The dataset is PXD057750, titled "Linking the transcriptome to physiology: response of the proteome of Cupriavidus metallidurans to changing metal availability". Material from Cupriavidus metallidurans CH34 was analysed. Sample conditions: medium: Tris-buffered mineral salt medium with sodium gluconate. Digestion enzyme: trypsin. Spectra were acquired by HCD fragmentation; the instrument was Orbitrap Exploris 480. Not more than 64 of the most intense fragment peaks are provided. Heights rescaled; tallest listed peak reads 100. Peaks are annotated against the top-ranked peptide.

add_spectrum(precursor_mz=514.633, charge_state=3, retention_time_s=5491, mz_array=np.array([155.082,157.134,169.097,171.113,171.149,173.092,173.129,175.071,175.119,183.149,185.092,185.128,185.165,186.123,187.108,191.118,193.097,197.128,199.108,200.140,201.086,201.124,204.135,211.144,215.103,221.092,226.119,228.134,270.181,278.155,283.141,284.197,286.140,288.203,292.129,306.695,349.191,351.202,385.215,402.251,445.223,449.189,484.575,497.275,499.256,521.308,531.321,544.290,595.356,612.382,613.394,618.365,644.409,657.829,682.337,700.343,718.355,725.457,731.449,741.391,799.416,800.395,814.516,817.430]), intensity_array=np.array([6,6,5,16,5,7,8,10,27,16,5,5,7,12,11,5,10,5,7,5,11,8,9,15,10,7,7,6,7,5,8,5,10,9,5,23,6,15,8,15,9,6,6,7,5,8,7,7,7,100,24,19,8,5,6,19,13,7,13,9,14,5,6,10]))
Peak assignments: 175.119 [y1] | 612.382 [y5] | 306.695 [y5^2] | 445.223 [b3] | 544.290 [b4] | 718.355 [b6] | 817.430 [b7] | 385.215 [y3-NH3] | 595.356 [y5-NH3] | 700.343 [b6-H2O] | 799.416 [b7-H2O] | 800.395 [b7-NH3] | 618.365 [b11-H2O^2] | 169.097 [int. VS-H2O] | 175.071 [int. SS] | 183.149 [int. LP-CO] | 187.108 [int. VS] | 200.140 [int. LN-CO] | 211.144 [int. LP] | 228.134 [int. LN]
First choice: K(cam)QMVSSVLPLLNR [80%]; alternatively (cam)-KQMVSSVLPLLNR [10%]
The peaks do not settle the modification site.
Protein match: Prolyl 4-hydroxylase alpha subunit Fe(2+) 2OG dioxygenase domain-containing protein (Rmet_2547, Q1LKA2)
Residues: 182-194
Protein's organism: Cupriavidus metallidurans